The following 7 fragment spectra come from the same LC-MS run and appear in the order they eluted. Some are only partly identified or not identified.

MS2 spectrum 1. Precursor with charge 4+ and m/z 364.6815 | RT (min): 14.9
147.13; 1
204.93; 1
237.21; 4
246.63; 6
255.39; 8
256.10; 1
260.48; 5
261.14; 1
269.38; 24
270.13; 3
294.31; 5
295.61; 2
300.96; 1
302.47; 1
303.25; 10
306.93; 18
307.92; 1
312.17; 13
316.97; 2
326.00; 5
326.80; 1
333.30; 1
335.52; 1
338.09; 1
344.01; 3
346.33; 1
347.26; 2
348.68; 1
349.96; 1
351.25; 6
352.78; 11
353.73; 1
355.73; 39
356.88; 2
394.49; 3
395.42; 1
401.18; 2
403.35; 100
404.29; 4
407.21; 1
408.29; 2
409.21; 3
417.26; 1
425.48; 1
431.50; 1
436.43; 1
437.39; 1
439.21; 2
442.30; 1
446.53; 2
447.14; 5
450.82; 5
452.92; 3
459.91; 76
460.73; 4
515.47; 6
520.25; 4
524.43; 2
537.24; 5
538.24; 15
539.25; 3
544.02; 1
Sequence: VHN[+0.9840]GEITNEKGEK, very likely, 85%; something unlisted, long shot, 15%
PTMs: deamidation on N3; Backbone bonds with an ion: 5 of 12; Organism: Butyrivibrio fibrisolvens
Explained peaks: 237.21: b2, 269.38: y7(3+), 306.93: y8(3+), 352.78: y6(2+), 403.35: y7(2+), 409.21: b4, 459.91: y8(2+), 520.25: b5-18, 538.24: b5, 539.25: b5 13C

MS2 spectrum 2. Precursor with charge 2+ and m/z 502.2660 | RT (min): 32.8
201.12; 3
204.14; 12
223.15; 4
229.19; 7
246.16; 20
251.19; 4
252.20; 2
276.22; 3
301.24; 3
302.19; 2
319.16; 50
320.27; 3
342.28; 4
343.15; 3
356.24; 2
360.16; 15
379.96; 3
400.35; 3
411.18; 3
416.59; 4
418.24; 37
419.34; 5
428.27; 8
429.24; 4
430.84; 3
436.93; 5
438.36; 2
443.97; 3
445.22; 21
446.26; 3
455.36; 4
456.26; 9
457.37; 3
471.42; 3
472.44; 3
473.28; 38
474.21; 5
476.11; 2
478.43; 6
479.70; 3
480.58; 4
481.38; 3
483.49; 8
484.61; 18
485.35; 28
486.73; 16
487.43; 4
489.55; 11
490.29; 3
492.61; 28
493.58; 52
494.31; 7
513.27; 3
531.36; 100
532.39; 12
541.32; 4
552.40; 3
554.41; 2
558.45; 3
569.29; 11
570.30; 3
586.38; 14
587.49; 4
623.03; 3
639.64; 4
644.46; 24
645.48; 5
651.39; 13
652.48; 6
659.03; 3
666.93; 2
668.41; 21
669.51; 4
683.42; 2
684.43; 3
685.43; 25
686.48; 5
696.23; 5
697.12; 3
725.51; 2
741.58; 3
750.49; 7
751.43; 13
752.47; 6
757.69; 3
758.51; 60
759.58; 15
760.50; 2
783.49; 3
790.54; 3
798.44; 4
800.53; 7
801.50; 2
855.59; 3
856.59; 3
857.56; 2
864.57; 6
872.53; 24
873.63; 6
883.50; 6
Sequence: MNNIIVN[+0.9840]GK, near certain, 99%
PTMs: deamidation on N7; Backbone bonds with an ion: 7 of 8; Organism: Butyrivibrio fibrisolvens
Explained peaks: 204.14: y2, 229.19: b2-17, 246.16: b2, 301.24: y3-18, 319.16: y3, 360.16: b3, 418.24: y4, 419.34: y4 13C, 455.36: b4-18, 456.26: b4-17, 457.37: b4-17 13C, 473.28: b4, 474.21: b4 13C, 493.58: parent-18(2+), 531.36: y5, 532.39: y5 13C, 569.29: b5-17, 570.30: b5-17 13C, 586.38: b5, 587.49: b5 13C, 644.46: y6, 645.48: y6 13C, 668.41: b6-17, 669.51: b6-17 13C, 685.43: b6, 686.48: b6 13C, 758.51: y7, 759.58: y7 13C, 800.53: b7, 801.50: b7 13C, 872.53: y8, 873.63: y8 13C

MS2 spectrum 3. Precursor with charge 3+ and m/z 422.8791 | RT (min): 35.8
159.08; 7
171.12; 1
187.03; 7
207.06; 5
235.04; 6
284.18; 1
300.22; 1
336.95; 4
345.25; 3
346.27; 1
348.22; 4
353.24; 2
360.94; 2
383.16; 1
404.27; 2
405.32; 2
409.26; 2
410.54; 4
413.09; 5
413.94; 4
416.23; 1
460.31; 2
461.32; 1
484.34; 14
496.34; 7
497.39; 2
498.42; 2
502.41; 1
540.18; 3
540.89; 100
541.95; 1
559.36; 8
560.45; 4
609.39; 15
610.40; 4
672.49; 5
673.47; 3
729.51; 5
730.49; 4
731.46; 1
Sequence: SVLFDEN[+0.9840]GKEK, very likely, 95%
PTMs: deamidation on N7; Backbone bonds with an ion: 4 of 10; Organism: Butyrivibrio fibrisolvens
Explained peaks: 159.08: a2, 187.03: b2, 404.27: y3, 484.34: y8(2+), 496.34: b9(2+), 540.89: y9(2+), 559.36: y5-17

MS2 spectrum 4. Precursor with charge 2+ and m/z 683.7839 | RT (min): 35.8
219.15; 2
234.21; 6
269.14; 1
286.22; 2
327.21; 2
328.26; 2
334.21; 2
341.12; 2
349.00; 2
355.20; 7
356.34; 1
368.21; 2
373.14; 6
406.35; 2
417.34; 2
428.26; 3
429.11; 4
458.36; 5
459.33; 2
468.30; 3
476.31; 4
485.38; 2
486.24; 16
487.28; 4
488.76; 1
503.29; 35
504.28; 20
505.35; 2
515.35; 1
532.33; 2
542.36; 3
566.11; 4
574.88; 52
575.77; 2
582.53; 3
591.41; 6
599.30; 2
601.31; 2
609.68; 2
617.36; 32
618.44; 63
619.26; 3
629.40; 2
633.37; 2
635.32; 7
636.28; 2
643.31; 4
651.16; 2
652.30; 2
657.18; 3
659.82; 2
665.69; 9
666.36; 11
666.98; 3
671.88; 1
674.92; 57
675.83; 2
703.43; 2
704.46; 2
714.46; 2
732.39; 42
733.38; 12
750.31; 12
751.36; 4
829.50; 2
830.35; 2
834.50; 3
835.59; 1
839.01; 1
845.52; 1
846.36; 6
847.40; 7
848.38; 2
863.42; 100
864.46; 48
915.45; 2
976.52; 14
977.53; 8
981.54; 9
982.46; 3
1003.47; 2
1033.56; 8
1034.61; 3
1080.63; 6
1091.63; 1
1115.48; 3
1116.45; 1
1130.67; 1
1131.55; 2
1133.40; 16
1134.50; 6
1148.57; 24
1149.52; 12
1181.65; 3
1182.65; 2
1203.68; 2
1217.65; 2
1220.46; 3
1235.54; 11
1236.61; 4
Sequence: MSN[+0.9840]GIMDNPGDSK, near certain, 99%
PTMs: deamidation on N3; Backbone bonds with an ion: 10 of 12; Organism: Butyrivibrio fibrisolvens
Explained peaks: 234.21: y2, 373.14: b4-18, 476.31: a5, 485.38: y5-18, 486.24: b5-18 or y5-17, 503.29: y5, 504.28: b5, 505.35: b5 13C, 574.88: y11(2+), 617.36: y6, 618.44: y12(2+), 635.32: b6, 636.28: b6 13C, 674.92: parent-18(2+), 732.39: y7, 733.38: y7 13C, 750.31: b7, 751.36: b7 13C, 847.40: b8-17, 848.38: b8-17 13C, 863.42: y8, 976.52: y9, 977.53: y9 13C, 1033.56: y10, 1034.61: y10 13C, 1115.48: b11-18, 1131.55: y11-17, 1133.40: b11, 1134.50: b11 13C, 1148.57: y11, 1149.52: y11 13C, 1220.46: b12, 1235.54: y12, 1236.61: y12 13C

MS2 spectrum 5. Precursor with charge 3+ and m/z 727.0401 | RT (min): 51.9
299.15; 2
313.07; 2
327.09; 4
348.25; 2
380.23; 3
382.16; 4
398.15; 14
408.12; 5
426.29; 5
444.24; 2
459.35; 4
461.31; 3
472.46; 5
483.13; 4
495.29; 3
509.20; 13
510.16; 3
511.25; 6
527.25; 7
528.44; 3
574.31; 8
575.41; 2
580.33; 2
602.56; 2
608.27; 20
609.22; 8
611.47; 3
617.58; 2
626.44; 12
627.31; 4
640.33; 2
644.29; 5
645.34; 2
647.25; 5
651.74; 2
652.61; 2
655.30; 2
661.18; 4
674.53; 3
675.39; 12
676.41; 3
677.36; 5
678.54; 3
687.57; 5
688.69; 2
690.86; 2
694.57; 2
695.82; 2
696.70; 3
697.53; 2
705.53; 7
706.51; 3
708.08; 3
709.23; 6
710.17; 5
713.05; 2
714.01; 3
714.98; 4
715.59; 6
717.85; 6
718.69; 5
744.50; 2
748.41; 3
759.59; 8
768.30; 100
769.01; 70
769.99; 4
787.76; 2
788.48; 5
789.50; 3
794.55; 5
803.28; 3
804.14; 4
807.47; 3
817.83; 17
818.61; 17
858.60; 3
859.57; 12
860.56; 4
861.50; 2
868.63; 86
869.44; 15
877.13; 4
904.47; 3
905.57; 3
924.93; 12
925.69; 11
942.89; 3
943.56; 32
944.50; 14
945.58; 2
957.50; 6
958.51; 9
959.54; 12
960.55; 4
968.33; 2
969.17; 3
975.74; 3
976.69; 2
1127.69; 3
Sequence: EGGSITVPEDHVVAITN[+0.9840]GGGIR, very likely, 95%
PTMs: deamidation on N17; Backbone bonds with an ion: 10 of 21; Organism: Butyrivibrio fibrisolvens
Explained peaks: 444.24: b5, 459.35: y5, 574.31: y6, 575.41: y6 13C, 626.44: b7-18, 627.31: b7-18 13C, 644.29: b7, 645.34: b7 13C, 675.39: y7, 676.41: y7 13C, 768.30: y15(2+), 788.48: y8, 789.50: y8 13C, 817.83: y16(2+), 859.57: y9, 860.56: y9 13C, 868.63: y17(2+), 924.93: y18(2+), 958.51: y10, 959.54: y19-18(2+)

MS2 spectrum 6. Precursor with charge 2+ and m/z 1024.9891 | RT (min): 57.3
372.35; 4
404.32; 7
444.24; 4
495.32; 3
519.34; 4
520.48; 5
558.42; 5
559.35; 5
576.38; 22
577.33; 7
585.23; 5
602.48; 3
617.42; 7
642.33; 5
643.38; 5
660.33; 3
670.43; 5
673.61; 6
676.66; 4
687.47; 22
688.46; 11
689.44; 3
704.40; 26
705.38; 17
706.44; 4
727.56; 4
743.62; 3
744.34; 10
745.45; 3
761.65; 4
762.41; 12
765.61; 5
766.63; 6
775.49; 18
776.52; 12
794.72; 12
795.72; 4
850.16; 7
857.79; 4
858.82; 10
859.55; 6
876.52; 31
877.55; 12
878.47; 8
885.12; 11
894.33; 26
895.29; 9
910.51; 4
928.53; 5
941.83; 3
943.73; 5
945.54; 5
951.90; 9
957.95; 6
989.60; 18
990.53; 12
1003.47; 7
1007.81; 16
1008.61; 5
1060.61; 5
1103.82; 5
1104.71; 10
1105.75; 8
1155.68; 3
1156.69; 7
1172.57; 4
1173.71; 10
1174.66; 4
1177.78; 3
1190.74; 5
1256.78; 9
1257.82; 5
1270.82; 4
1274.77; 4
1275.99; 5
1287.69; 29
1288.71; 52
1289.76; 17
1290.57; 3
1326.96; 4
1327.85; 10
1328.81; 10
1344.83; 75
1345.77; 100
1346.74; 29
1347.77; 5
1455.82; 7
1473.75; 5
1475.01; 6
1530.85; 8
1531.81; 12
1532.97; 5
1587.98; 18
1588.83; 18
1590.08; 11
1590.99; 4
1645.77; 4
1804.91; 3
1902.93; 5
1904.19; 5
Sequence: FNAQ[+0.9840]GWGPSNLTAQGDSAVK, toss-up, 45%; FN[+0.9840]AQGWGPSNLTAQGDSAVK, long shot, 25%; something unlisted, long shot, 30%
Explained peaks under the best match: 404.32: y4, 444.24: b4-18, 495.32: y10(2+), 558.42: y6-18, 559.35: y6-17, 576.38: y6, 577.33: y6 13C, 687.47: y7-17 or b6-18, 704.40: y7, 705.38: b6, 706.44: b6 13C, 744.34: b7-18, 762.41: b7, 775.49: y8, 794.72: y16(2+), 876.52: y9, 877.55: y9 13C, 928.53: b9-18, 989.60: y10, 990.53: y10 13C, 1060.61: b10, 1155.68: b11-18, 1172.57: y12-18, 1173.71: b11 or y12-17, 1190.74: y12, 1256.78: b12-18, 1257.82: b12-18 13C, 1274.77: b12, 1287.69: y13, 1344.83: y14, 1345.77: b13, 1346.74: b13 13C, 1455.82: b14-18, 1473.75: b14, 1530.85: y15, 1587.98: y16, 1588.83: y16 13C, 1645.77: b16, 1902.93: b19

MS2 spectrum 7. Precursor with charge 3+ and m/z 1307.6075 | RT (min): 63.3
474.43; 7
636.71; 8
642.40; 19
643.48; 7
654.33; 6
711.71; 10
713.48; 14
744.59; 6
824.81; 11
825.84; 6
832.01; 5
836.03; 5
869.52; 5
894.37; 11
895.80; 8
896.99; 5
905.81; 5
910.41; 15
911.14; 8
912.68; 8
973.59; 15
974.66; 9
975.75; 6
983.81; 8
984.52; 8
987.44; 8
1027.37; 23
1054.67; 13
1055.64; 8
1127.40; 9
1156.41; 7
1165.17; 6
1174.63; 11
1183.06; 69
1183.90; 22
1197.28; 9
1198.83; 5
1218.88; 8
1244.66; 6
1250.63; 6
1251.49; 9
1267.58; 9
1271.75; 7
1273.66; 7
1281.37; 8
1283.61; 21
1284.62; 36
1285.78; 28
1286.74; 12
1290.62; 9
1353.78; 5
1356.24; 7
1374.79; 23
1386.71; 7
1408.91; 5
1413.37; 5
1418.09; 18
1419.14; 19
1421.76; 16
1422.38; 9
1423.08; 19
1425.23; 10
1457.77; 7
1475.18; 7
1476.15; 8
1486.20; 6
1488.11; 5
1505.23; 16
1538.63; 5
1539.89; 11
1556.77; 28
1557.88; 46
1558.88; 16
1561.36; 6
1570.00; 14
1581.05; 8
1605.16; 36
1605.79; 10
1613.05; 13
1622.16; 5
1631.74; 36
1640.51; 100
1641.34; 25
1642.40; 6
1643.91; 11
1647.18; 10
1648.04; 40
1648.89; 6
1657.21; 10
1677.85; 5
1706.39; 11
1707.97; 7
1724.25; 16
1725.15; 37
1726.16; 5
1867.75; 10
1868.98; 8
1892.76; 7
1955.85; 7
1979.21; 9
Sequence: M[+15.9949]EGQFSEFNSQPSAPTLSFGDPQ[+0.9840]PQAAAAQAAPAPETK, likely, 75%; M[+15.9949]EGQFSEFNSQPSAPTLSFGDPQPQ[+0.9840]AAAAQAAPAPETK, long shot, 5%; something unlisted, long shot, 20%
Organism: Butyrivibrio fibrisolvens
Explained peaks under the best match: 474.43: y4, 642.40: y6, 643.48: y6 13C, 711.71: y15(2+), 713.48: y7, 824.81: y17(2+), 910.41: y19(2+), 912.68: y9, 1027.37: y21(2+), 1054.67: y11, 1055.64: y11 13C, 1156.41: b10-17, 1183.06: y24(2+), 1218.88: y25(2+), 1250.63: b23(2+), 1283.61: b11-18, 1284.62: b11-17, 1285.78: b11-17 13C, 1374.79: y28(2+), 1418.09: y29(2+), 1421.76: y15, 1425.23: b27-18(2+), 1475.18: y30(2+), 1505.23: b29(2+), 1538.63: b14-18, 1556.77: b14, 1605.16: b31(2+), 1640.51: b32(2+), 1648.04: y17, 1648.89: y17 13C, 1657.21: y33(2+), 1724.25: b34(2+), 1867.75: b17

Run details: Sample conditions: medium: YCFA medium. Protein digestion was performed with trypsin. The spectra were recorded with CID fragmentation. Fragment masses are of low resolution, good to about 0.5 m/z.